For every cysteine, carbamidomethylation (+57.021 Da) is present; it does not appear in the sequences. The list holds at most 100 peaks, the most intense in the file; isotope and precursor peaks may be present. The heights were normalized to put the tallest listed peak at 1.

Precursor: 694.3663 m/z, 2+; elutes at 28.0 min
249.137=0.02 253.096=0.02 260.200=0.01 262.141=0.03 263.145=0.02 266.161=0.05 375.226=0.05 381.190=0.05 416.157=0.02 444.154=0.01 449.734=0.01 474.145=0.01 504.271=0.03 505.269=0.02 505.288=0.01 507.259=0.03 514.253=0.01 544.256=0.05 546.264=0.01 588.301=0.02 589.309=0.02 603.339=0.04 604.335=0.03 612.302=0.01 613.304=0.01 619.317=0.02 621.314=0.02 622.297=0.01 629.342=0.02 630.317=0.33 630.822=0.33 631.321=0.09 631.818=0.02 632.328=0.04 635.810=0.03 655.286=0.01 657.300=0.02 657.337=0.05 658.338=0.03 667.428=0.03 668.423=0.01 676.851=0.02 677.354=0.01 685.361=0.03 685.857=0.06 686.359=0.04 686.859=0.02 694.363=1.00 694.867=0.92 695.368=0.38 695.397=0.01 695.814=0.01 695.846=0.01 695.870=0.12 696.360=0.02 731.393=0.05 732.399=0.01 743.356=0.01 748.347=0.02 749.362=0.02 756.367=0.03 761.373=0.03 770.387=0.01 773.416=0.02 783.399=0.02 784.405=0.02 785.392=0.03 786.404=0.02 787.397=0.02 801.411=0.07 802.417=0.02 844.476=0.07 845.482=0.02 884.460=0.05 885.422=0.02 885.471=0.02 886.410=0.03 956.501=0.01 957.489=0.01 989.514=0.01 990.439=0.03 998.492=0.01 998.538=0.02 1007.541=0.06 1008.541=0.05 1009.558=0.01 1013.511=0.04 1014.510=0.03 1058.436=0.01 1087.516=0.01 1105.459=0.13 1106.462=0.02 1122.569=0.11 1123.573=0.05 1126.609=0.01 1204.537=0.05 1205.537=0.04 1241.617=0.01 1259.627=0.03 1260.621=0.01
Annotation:
- y2 +DK, 262.141
- y3 +I, 375.226
- y4 +E, 504.271
- y5 +V, 603.339
- y6 +Q, 731.393
- y7 +L, 844.476
- y8 +Y, 1007.541
- y9 +D, 1122.569
- y10 +H, 1259.627
- y10++, 630.317
- b2 +KH, 266.161
- b3 +D, 381.190
- b4 +Y, 544.256
- b5 +L, 657.337
- b6 +Q, 785.392
- b7 +V, 884.460
- b8 +E, 1013.511
- b8++, 507.259
- b9 +I, 1126.609
- b10 +D, 1241.617
- b10++, 621.314
- y8-H2O, 989.514
- b2-NH3, 249.137
- b10-H2O++, 612.302
- a5, 629.342
- precursor-H2O++, 685.361
- precursor-NH3++, 685.857
- precursor++, 694.363
- internal-HD, 253.096
- internal-HDY, 416.157
- y10++ 13C, 630.822
- y10++ 13C2, 631.321
- y10++ 13C3, 631.818
- b5 13C, 658.338
- precursor-NH3++ 13C, 686.359
- precursor-NH3++ 13C2, 686.859
- precursor++ 13C, 694.867
- precursor++ 13C2, 695.368
- y6 13C, 732.399
- y7 13C, 845.482
- b7 13C, 885.471
- y8 13C, 1008.541
- b8 13C, 1014.510
- y9 13C, 1123.573
- y10 13C, 1260.621
Possible sequences: {"KHDYLQVEIDK": "50%", "KHDYIQVEIDK": "50%"}
Leucine and isoleucine cannot be told apart here.
Measured neutral mass: 1386.718 Da

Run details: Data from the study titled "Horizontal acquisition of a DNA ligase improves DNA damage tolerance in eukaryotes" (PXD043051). Species: Adineta vaga. The sample: material: whole animal soluble protein extract. The peptides come from proteins digested with trypsin. Run on timsTOF Pro.